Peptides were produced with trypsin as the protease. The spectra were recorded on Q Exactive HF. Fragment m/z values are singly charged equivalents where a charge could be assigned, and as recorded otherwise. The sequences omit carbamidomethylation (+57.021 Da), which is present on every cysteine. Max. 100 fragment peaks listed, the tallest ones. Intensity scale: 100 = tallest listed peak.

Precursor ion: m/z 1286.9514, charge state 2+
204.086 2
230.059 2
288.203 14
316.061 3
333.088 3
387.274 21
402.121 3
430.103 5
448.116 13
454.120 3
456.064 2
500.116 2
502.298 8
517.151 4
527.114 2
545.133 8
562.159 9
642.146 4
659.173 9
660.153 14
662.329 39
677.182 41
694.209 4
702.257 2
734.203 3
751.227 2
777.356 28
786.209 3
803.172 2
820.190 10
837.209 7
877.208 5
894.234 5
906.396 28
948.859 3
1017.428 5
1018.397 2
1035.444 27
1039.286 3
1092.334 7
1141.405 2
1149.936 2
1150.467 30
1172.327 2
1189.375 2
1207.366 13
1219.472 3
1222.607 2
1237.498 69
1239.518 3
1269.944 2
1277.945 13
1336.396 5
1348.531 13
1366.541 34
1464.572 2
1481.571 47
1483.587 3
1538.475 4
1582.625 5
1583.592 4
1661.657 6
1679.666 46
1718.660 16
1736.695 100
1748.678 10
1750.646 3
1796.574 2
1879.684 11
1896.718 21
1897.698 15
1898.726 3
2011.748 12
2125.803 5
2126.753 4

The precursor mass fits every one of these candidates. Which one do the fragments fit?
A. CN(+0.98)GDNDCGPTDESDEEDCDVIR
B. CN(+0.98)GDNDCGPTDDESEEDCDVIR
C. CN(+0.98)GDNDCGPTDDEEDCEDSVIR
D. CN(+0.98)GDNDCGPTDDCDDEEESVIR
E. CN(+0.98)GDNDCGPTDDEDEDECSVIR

CN(+0.98)GDNDCGPTDESDEEDCDVIR (A).

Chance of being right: 95%
Explained peaks: 288.203 is y2; 316.061 is b3-NH3; 333.088 is b3; 387.274 is y3; 430.103 is b4-H2O; 448.116 is b4; 502.298 is y4; 545.133 is b5-NH3; 562.159 is b5; 659.173 is b6-H2O; 660.153 is b6-NH3; 662.329 is y5; 677.182 is b6; 777.356 is y6; 820.190 is b7-NH3; 837.209 is b7; 877.208 is b8-NH3; 894.234 is b8; 906.396 is y7; 948.859 is y16++; 1017.428 is y8-H2O; 1035.444 is y8; 1092.334 is b10; 1150.467 is y9; 1207.366 is b11; 1219.472 is y10-H2O; 1237.498 is y10; 1277.945 is precursor-H2O++; 1336.396 is b12; 1348.531 is y11-H2O; 1366.541 is y11; 1481.571 is y12; 1538.475 is b14; 1582.625 is y13; 1661.657 is y14-H2O; 1679.666 is y14; 1718.660 is y15-H2O; 1736.695 is y15; 1796.574 is b16; 1879.684 is y16-NH3; 1896.718 is y16; 2011.748 is y17; 2125.803 is y18